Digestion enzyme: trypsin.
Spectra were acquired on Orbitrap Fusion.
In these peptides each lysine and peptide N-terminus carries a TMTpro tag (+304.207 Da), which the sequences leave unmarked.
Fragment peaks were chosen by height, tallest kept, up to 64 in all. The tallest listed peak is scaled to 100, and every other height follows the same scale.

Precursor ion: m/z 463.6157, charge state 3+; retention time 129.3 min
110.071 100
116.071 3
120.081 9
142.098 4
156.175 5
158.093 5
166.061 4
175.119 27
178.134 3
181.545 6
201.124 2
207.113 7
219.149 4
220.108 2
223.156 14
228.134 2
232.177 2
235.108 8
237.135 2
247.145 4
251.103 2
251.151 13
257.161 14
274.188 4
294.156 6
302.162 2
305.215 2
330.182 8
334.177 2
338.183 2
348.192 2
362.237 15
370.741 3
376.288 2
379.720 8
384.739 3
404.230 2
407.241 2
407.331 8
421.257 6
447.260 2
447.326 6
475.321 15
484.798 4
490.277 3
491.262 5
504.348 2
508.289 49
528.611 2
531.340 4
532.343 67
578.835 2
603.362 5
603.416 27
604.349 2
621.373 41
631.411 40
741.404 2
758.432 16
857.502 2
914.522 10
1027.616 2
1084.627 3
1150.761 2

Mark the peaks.
175.119 is y_1 | 274.188 is y_2 | 421.257 is y_3 | 508.289 is y_4 | 621.373 is y_5 | 758.432 is y_6 | 379.720 is y_6^2 | 857.502 is y_7 | 914.522 is y_8 | 1027.616 is y_9 | 362.237 is b_1 | 475.321 is b_2 | 532.343 is b_3 | 631.411 is b_4 | 384.739 is b_5^2 | 484.798 is b_7^2 | 158.093 is y_1-NH3 | 257.161 is y_2-NH3 | 404.230 is y_3-NH3 | 490.277 is y_4-H2O | 491.262 is y_4-NH3 | 603.362 is y_5-H2O | 604.349 is y_5-NH3 | 741.404 is y_6-NH3 | 447.326 is a_2 | 504.348 is a_3 | 603.416 is a_4 | 201.124 is internal LS | 207.113 is internal SF-CO | 219.149 is internal FV-CO | 223.156 is internal HL-CO | 235.108 is internal SF | 237.135 is internal VH | 247.145 is internal FV | 251.151 is internal HL | 294.156 is internal GVH | 330.182 is internal LSF-H2O | 334.177 is internal SFV | 338.183 is internal HLS | 348.192 is internal LSF | 407.241 is internal LGVH | 447.260 is internal LSFV | 110.071 is immonium H | 120.081 is immonium F | 305.215 is tag ion

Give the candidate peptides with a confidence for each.
GLGVHLSFVR [very high, 99%]